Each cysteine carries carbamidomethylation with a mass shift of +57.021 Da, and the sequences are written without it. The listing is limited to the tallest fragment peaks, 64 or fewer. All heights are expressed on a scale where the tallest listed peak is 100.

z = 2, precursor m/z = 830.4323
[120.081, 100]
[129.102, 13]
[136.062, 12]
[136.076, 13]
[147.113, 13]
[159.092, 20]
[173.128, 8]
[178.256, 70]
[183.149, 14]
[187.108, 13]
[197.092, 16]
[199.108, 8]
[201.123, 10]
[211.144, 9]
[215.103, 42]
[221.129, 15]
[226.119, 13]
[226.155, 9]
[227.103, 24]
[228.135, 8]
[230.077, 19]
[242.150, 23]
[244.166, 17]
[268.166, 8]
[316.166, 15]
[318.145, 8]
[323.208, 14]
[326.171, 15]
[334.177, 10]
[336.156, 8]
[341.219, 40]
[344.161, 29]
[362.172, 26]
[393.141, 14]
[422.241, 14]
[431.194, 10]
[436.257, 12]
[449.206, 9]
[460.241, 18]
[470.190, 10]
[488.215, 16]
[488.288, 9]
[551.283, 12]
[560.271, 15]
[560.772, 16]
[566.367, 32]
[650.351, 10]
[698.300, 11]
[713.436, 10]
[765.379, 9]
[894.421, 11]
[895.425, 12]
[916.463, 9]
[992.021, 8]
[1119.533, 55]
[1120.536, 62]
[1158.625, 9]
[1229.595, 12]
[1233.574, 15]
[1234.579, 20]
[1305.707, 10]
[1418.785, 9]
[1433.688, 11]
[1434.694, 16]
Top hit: ILSLNPQEDVEFQK
P(correct): 99%
Formula: C74H118N18O25
Calculated mass: 1658.8516 Da
Explained intensity: 37%
Bonds covered: 9 of 13
Source protein: MKI67 FHA domain-interacting nucleolar phosphoprotein (NIFK, Q9BYG3)
Neutral mass: 1658.850 Da
Termini: one end was not made by the enzyme
Residues whose order the peaks leave open: S3-L4, P6-Q7, F12-Q13
Assigned peaks:
[120.081, 100] <imm F>
[129.102, 13] <y1-H2O>
[136.062, 12] <n/a>
[136.076, 13] <n/a>
[147.113, 13] <y1>
[159.092, 20] <n/a>
[173.128, 8] <n/a>
[178.256, 70] <n/a>
[183.149, 14] <n/a>
[187.108, 13] <n/a>
[197.092, 16] <n/a>
[199.108, 8] <n/a>
[201.123, 10] <n/a>
[211.144, 9] <n/a>
[215.103, 42] <n/a>
[221.129, 15] <n/a>
[226.119, 13] <n/a>
[226.155, 9] <n/a>
[227.103, 24] <n/a>
[228.135, 8] <n/a>
[230.077, 19] <n/a>
[242.150, 23] <n/a>
[244.166, 17] <n/a>
[268.166, 8] <n/a>
[316.166, 15] <n/a>
[318.145, 8] <n/a>
[323.208, 14] <n/a>
[326.171, 15] <n/a>
[334.177, 10] <n/a>
[336.156, 8] <n/a>
[341.219, 40] <n/a>
[344.161, 29] <n/a>
[362.172, 26] <n/a>
[393.141, 14] <n/a>
[422.241, 14] <y3>
[431.194, 10] <n/a>
[436.257, 12] <n/a>
[449.206, 9] <n/a>
[460.241, 18] <n/a>
[470.190, 10] <internal-PQED>
[488.215, 16] <n/a>
[488.288, 9] <n/a>
[551.283, 12] <y4>
[560.271, 15] <y9++>
[560.772, 16] <y9++ isotope>
[566.367, 32] <n/a>
[650.351, 10] <y5>
[698.300, 11] <internal-PQEDVE>
[713.436, 10] <n/a>
[765.379, 9] <y6>
[894.421, 11] <y7>
[895.425, 12] <y7 isotope>
[916.463, 9] <n/a>
[992.021, 8] <n/a>
[1119.533, 55] <y9>
[1120.536, 62] <y9 isotope>
[1158.625, 9] <n/a>
[1229.595, 12] <n/a>
[1233.574, 15] <y10>
[1234.579, 20] <y10 isotope>
[1305.707, 10] <n/a>
[1418.785, 9] <n/a>
[1433.688, 11] <y12>
[1434.694, 16] <y12 isotope>

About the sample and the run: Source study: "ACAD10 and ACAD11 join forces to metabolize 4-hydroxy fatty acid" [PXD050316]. The sample is from Homo sapiens. The sample: material: cell lysate affinity pull-down; extract: anti-HA pull-down. The protease used was trypsin. MS/MS on Orbitrap Fusion Lumos, fragmentation by HCD.